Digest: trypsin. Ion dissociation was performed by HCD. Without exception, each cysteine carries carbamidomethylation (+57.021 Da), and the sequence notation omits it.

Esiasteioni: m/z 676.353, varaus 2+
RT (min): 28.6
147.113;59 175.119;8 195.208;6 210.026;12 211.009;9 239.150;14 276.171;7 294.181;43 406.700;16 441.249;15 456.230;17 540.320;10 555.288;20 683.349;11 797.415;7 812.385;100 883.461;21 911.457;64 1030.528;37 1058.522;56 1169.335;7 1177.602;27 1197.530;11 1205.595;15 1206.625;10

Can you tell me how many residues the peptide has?
Length: 12 residues.

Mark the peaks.
147.113 is y1 +K | 294.181 is y2 +F | 441.249 is y3 +F | 540.320 is y4 +V | 797.415 is y7 +GAE | 555.288 is b5 | 683.349 is b7 +GA | 812.385 is b8 +E | 406.700 is b8^2 | 911.457 is b9 +V | 456.230 is b9^2 | 1058.522 is b10 +F | 1205.595 is b11 +F | 276.171 is y2-18 | 239.150 is b2-17 | 883.461 is a9 | 1030.528 is a10 | 1177.602 is a11

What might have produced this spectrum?
VRSPDGAEVFFK [almost certain]

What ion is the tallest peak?
m/z 812.385 is assigned as b8, that is, the first 8 residues (VRSPDGAE), charge 1+.

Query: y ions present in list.
y1, y2, y3, y4 and y7.

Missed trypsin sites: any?
Uncut after R2; total 1.